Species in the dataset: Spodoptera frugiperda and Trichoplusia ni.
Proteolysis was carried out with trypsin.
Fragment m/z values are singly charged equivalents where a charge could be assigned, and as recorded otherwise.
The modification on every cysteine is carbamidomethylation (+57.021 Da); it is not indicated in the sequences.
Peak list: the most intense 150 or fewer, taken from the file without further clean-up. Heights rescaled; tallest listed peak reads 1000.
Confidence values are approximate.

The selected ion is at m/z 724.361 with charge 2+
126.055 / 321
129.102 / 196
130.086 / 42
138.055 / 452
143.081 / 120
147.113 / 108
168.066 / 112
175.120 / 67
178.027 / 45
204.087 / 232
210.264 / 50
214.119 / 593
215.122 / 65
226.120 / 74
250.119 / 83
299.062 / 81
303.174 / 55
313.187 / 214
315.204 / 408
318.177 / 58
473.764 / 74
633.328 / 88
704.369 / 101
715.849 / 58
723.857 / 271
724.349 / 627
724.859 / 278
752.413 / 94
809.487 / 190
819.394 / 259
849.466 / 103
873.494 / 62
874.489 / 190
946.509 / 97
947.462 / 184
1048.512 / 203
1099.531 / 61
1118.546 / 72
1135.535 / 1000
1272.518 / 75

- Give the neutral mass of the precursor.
  That works out to 1446.707 Da: (m/z − 1.00728) × 2.

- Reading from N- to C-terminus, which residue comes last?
  R (arginine).

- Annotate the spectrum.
  1135.535 is y12, 214.119 is b2, 819.394 is y9, 313.187 is b3, 1048.512 is y11, 947.462 is y10, 143.081 is b1, 704.369 is y8, 633.328 is y7, 175.120 is y1, 215.122 is b2+i, 715.849 is parent-17(2+), 303.174 is y3

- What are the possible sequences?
  1. [Carbamyl]-VAVSTQDATSAAGAR	probable

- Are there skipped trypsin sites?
  No site was missed.

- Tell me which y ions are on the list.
  y1, y3, y7, y8, y9, y10, y11 and y12.

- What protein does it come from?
  Fatty acid synthase (LOC113498344, A0A7E5W0P0, Trichoplusia ni), residues 1837 to 1851.

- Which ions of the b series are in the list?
  b1, b2 and b3.